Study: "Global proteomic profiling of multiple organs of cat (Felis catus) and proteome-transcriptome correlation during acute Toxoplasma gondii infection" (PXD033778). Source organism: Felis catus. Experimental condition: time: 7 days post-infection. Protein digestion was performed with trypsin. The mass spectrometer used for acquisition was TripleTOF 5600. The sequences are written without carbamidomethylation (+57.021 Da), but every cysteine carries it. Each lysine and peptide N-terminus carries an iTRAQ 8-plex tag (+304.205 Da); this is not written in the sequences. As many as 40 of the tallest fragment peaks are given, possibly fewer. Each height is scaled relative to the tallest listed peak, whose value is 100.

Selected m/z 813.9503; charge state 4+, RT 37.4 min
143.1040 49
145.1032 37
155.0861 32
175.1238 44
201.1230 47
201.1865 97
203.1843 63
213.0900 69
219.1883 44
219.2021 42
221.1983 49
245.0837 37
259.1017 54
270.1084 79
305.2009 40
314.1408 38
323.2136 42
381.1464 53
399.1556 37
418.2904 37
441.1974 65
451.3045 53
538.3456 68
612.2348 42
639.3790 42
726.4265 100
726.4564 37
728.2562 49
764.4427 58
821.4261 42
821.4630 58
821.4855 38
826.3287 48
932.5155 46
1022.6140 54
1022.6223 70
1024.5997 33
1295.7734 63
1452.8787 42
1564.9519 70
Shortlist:
* LKGDVSSVGLEGPDIDLQGPESK (fairly confident, 90%)
Modifications: only the fixed ones
Molecular formula: C121[13C]21H238N35[15N]3O47
Calculated monoisotopic mass: 3251.8017 Da
Error: -9.1 ppm
Explained intensity: 33%
Bonds covered: 7 of 22
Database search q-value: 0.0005
Protein match: AHNAK nucleoprotein (AHNAK, A0ABI8ARF9)
Location: 5118-5140
Neutral mass: 3251.772 Da
Order not shown by the fragments: K2-S7, V8-G9, E11-Q18, P20-E21, S22-K23
Peak annotations: 270.1084 int. GPD, 418.2904 b1, 441.1974 int. PDID, 538.3456 y2, 639.3790 b7-18^2, 726.4265 b9^2, 764.4427 y4, 821.4630 y5, 932.5155 y6-17, 1295.7734 b7, 1564.9519 b10